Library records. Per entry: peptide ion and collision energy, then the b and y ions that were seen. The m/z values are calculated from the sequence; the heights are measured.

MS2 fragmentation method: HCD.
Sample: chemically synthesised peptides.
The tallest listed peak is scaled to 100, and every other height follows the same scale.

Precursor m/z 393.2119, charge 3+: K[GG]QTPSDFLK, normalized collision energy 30
807.425 (11) (y7);
706.377 (100) (y6);
609.324 (40) (y5);
522.292 (16) (y4);
472.251 (14) (b3);
407.265 (23) (y3);
404.216 (2) (y7²⁺);
371.204 (34) (b2);
353.692 (40) (y6²⁺);
260.197 (13) (y2);
236.629 (3) (b3²⁺);
204.136 (9) (y3²⁺);
186.106 (3) (b2²⁺);
147.113 (35) (y1)

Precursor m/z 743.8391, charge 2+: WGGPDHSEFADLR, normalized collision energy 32
1300.592 (3) (y12);
1243.570 (2) (y11);
1199.475 (28) (b11);
1186.549 (3) (y10);
1089.496 (4) (y9);
1013.411 (8) (b9);
974.469 (11) (y8);
866.343 (4) (b8);
837.410 (23) (y7);
750.378 (5) (y6);
737.300 (2) (b7);
650.799 (22) (y12²⁺);
650.268 (7) (b6);
622.289 (23) (y11²⁺);
621.336 (6) (y5);
593.778 (9) (y10²⁺);
513.209 (3) (b5);
487.738 (6) (y8²⁺);
474.267 (2) (y4);
301.130 (2) (b3);
288.203 (100) (y2);
175.119 (9) (y1)

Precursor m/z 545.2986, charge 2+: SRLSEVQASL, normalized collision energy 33
958.495 (19) (b9);
871.463 (61) (b8);
846.457 (3) (y8);
800.426 (100) (b7);
672.367 (83) (b6);
573.299 (88) (b5);
444.257 (6) (b4);
436.235 (10) (b8²⁺);
418.230 (2) (y4);
400.717 (15) (b7²⁺);
357.224 (3) (b3);
336.687 (17) (b6²⁺);
290.171 (6) (y3);
244.140 (5) (b2);
219.134 (77) (y2);
132.102 (44) (y1)

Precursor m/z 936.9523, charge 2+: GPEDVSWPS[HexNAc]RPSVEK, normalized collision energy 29
1375.685 (29) (y10);
1288.653 (28) (y9);
1102.574 (100) (y8);
795.394 (17) (y12²⁺);
771.331 (18) (b7);
585.251 (18) (b6);
559.309 (24) (y5);
498.219 (34) (b5);
399.151 (36) (b4);
284.124 (10) (b3);
155.081 (4) (b2);
147.113 (6) (y1)

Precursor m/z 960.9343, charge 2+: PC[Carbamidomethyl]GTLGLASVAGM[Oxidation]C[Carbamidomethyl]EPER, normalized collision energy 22
1746.750 (10) (b17);
1663.778 (23) (y16);
1520.654 (27) (b15);
1505.709 (11) (y14);
1392.625 (85) (y13);
1335.603 (23) (y12);
1222.519 (87) (y11);
1151.482 (100) (y10);
1064.450 (39) (y9);
1027.524 (32) (b11);
965.382 (89) (y8);
956.487 (29) (b10);
912.408 (8) (y17²⁺);
894.344 (74) (y7);
857.419 (25) (b9);
770.387 (66) (b8);
699.349 (35) (b7);
690.288 (11) (y5);
586.265 (8) (b6);
530.257 (11) (y4);
529.244 (47) (b5);
416.160 (32) (b4);
401.214 (55) (y3);
315.112 (11) (b3);
258.091 (25) (b2);
175.119 (10) (y1)

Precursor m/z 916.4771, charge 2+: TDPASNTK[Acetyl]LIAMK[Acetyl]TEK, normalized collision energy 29
1518.820 (7) (y13);
1447.782 (31) (y12);
1360.750 (25) (y11);
1246.708 (29) (y10);
1145.660 (36) (y9);
1083.568 (3) (b10);
975.554 (70) (y8);
970.484 (7) (b9);
862.470 (74) (y7);
857.400 (11) (b8);
808.440 (95) (y14²⁺);
749.386 (100) (y6);
724.395 (2) (y12²⁺);
687.294 (10) (b7);
678.349 (42) (y5);
586.247 (7) (b6);
547.309 (44) (y4);
472.204 (14) (b5);
385.172 (20) (b4);
377.203 (37) (y3);
314.135 (14) (b3);
276.155 (11) (y2);
217.082 (12) (b2);
147.113 (14) (y1)

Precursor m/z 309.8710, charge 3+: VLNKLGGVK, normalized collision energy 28
715.446 (38) (y7);
682.425 (3) (b7);
601.403 (52) (y6);
473.308 (100) (y5);
455.298 (15) (b4);
414.769 (37) (y8²⁺);
360.224 (95) (y4);
358.227 (69) (y7²⁺);
327.203 (12) (b3);
303.203 (14) (y3);
301.205 (15) (y6²⁺);
246.181 (10) (y2);
213.160 (10) (b2);
147.113 (61) (y1)